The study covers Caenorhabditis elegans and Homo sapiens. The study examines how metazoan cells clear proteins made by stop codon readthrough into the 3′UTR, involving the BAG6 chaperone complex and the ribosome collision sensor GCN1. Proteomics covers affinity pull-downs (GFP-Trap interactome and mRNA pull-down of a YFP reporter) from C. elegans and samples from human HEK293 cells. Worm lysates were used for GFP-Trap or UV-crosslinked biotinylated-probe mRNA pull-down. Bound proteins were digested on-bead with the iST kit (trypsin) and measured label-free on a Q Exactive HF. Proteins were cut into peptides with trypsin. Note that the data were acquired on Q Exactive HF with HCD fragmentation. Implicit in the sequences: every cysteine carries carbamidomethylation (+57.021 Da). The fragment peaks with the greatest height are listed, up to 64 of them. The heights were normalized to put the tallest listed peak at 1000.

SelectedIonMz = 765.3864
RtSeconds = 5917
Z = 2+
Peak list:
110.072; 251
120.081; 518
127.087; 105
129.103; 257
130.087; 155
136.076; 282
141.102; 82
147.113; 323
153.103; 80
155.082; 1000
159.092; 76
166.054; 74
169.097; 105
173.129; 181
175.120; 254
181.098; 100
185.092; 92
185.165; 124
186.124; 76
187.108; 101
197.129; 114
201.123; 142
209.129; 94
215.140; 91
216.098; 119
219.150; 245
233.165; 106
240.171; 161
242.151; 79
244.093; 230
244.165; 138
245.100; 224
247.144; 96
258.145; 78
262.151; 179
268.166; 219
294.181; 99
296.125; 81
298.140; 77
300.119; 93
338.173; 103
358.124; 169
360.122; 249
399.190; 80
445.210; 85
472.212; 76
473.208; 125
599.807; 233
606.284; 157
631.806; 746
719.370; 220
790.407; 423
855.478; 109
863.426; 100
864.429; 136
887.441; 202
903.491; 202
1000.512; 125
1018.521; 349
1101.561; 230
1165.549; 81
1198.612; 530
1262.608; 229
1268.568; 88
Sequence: PGIPM(+15.99)DIALNTESR
Confidence in the match: 98%
Elemental formula: C64H108N18O23S; Theoretical neutral mass: 1528.7555 Da; Measured neutral mass: 1528.758 Da; Residues whose order the peaks leave open: P1-G2, N10-E12
What each peak is:
127.087: a2
155.082: b2
175.120: y1
240.171: a3
262.151: y2
268.166: b3
360.122: internal PM(+15.99)D
473.208: internal IPM(+15.99)D
599.807: y11-CH4SO++
606.284: y5
631.806: y11++
719.370: y6
790.407: y7
903.491: y8
1000.512: y9-H2O
1018.521: y9
1101.561: y10-CH4SO
1165.549: y10
1198.612: y11-CH4SO
1262.608: y11